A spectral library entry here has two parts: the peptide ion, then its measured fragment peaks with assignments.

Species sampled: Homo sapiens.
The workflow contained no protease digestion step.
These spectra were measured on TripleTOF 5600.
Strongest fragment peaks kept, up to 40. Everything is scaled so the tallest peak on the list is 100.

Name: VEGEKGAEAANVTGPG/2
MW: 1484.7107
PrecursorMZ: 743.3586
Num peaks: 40
127.090 12
155.084 21 y2-H2O
173.093 100 y2
201.123 10 a2
229.120 13 b2
230.115 68 y3
297.156 9
331.159 27 y4
671.326 10 b7
800.373 12 b8
828.368 10
871.391 18
871.419 11 b9
927.458 9
942.411 12
942.429 22
942.447 17 b10
942.462 20
1056.443 9
1056.479 51
1056.501 23 b11
1056.519 12
1056.536 9
1155.540 37
1155.563 34 b12
1155.583 22
1238.564 12
1238.617 10 b13-H2O
1256.549 11
1256.565 16
1256.587 34
1256.610 50 b13
1256.640 15
1295.610 15 b14-H2O
1313.566 16
1313.615 49 b14
1313.682 13
1467.708 9
1485.671 26
1485.777 13
Conf.: 99%